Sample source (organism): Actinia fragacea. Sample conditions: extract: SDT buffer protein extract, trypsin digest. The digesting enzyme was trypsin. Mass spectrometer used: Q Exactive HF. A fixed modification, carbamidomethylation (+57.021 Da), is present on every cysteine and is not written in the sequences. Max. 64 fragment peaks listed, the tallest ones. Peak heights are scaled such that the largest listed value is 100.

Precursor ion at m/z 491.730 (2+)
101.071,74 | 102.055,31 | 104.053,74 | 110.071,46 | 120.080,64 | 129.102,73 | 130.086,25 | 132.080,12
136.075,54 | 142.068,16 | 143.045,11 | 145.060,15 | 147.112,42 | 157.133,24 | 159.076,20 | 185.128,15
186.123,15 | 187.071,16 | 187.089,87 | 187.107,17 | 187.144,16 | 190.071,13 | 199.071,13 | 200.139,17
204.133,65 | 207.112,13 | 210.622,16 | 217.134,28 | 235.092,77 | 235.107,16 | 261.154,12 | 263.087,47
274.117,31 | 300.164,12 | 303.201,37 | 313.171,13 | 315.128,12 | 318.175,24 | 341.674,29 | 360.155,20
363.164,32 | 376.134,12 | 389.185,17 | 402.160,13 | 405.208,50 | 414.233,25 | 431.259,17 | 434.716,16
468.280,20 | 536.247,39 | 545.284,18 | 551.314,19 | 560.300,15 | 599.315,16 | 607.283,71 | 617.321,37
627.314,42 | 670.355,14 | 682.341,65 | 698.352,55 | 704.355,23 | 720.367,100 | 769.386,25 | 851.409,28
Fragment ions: 147.112 -> y1 +K | 204.133 -> y2 +G | 261.154 -> y3 +G | 318.175 -> y4 +G | 405.208 -> y5 +S | 536.247 -> y6 +M | 607.283 -> y7 +A | 720.367 -> y8 +L | 851.409 -> y9 +M | 263.087 -> b2 +MM | 129.102 -> y1-18 | 130.086 -> y1-17 | 186.123 -> y2-18 | 187.107 -> y2-17 | 300.164 -> y4-18 | 235.092 -> a2 | 104.053 -> imm M
Sequence: MMLAMSGGGK
Estimated probability: 0.99
Molecular formula: C39H71N11O12S3
Calculated mass: 981.4446 Da
Share of listed intensity explained: 38%
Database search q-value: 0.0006
From protein: Calmodulin-like (LOC116305663, A0A6P8IVY9)
Location: 145-154
Measured neutral mass: 981.445 Da
Order not fixed by the main ion series: none